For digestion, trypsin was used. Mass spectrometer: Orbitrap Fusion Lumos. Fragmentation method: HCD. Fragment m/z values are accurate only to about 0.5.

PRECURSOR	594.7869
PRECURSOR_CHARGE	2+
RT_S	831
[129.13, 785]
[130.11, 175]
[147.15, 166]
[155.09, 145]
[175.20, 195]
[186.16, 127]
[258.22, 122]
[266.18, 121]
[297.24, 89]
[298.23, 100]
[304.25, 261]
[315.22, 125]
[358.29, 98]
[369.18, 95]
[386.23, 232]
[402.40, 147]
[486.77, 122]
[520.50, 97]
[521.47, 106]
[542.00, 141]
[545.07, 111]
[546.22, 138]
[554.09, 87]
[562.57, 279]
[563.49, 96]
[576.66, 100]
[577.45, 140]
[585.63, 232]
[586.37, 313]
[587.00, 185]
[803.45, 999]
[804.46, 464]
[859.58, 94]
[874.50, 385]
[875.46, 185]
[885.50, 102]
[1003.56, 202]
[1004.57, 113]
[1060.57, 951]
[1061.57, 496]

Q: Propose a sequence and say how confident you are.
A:
1. KGEAPC(+57.02)LEER	0.99

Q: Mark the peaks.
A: y(1) (175.20), y(2) (304.25), y(4) (546.22), y(6) (803.45), y(6)^2 (402.40), y(7) (874.50), y(8) (1003.56), y(9) (1060.57), b(2) (186.16), b(3) (315.22), b(4) (386.23), b(8) (885.50), b(3)-H2O (297.24), b(3)-NH3 (298.23), b(4)-NH3 (369.18), a(4) (358.29), y(6) isotope (804.46), y(7) isotope (875.46), y(8) isotope (1004.57), y(9) isotope (1061.57)

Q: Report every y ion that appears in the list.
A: y1, y2, y4, y6, y7, y8 and y9.

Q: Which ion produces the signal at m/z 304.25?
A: The ion y(2) gives the peak at m/z 304.25; it corresponds to the last 2 residues (ER), charge 1+.

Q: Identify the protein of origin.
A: Sodium/calcium exchanger membrane region domain-containing protein (A0A913XSM6), residues 48 to 57 (shared; other genes: 1).